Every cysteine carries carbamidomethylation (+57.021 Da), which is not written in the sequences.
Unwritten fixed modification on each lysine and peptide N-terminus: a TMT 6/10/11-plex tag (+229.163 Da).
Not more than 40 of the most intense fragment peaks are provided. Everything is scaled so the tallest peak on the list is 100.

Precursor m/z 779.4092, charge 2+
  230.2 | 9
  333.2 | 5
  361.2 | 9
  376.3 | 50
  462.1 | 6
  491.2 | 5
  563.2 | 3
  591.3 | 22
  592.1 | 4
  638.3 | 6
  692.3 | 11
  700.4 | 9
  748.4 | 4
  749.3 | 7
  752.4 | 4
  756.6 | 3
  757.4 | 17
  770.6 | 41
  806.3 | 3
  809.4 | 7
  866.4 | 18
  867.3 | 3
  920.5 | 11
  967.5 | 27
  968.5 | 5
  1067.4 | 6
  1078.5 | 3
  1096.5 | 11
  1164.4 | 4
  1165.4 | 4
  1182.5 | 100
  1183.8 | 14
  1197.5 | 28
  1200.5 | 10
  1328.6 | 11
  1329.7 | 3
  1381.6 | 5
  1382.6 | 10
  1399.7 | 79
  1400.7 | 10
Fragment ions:
376.3	y1
491.2	y2
638.3	y3
752.4	y4
809.4	y5
866.4	y6
967.5	y7
1096.5	y8
1197.5	y9
361.2	b1
462.1	b2
591.3	b3
692.3	b4
749.3	b5
806.3	b6
920.5	b7
1067.4	b8
1182.5	b9
1078.5	y8-H2O
1164.4	b9-H2O
1165.4	b9-NH3
333.2	a1
563.2	a3
770.6	parent-H2O^2
592.1	b3 13C
867.3	y6 13C
968.5	y7 13C
Candidate peptides:
  MTETGGNFDK - almost certain, 99%
Theoretical neutral mass: 1556.7910 Da
Share of listed intensity explained: 68%
Backbone bonds with an ion: 9 of 9
Species: Escherichia coli

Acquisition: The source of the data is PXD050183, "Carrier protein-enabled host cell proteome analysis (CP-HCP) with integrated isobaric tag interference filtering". The sample is from Escherichia coli. The proteins had been digested by trypsin. Fragmentation was carried out by CID, with Orbitrap Fusion as the instrument. Fragments were measured at unit resolution, so match them within 0.5 m/z.